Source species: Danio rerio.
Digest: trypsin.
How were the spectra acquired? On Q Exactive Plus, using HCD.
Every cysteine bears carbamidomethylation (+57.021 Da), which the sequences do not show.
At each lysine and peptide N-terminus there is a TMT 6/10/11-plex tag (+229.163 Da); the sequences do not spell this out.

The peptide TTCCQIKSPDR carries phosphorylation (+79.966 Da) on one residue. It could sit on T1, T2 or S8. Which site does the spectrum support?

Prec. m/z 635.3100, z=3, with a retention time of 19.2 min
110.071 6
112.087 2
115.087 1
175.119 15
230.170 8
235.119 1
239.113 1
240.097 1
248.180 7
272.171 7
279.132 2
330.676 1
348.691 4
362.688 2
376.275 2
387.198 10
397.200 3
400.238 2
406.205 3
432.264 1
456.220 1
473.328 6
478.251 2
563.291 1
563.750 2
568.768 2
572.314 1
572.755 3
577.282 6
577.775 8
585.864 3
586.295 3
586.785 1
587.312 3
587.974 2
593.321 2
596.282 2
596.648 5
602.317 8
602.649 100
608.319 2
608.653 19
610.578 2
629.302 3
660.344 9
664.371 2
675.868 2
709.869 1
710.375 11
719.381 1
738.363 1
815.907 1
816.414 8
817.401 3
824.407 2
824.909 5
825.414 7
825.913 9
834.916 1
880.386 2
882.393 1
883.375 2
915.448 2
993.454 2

S8 is the site: TTCCQIKS[Phospho]PDR. Localization to S8 is in line with b7²⁺ at 675.868, b5 at 880.386 and b6 at 993.454; localization to T2 is not. Supporting ion data: b7²⁺ at 675.868, b5 at 880.386 and b6 at 993.454. Fit: S8, not T1.

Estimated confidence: 99%
Explained peaks: parent-H3PO4³⁺ (602.649), y1 (175.119), b8-H3PO4²⁺ (710.375), y3 (387.198), whole tag (230.170), b10-H3PO4²⁺ (816.414), parent-H2O³⁺ (629.302), b7²⁺ (675.868), b5 (880.386), imm R-NH3 (112.087), b6 (993.454), y10-H3PO4²⁺ (738.363), b2 (432.264), y4-H3PO4 (456.220)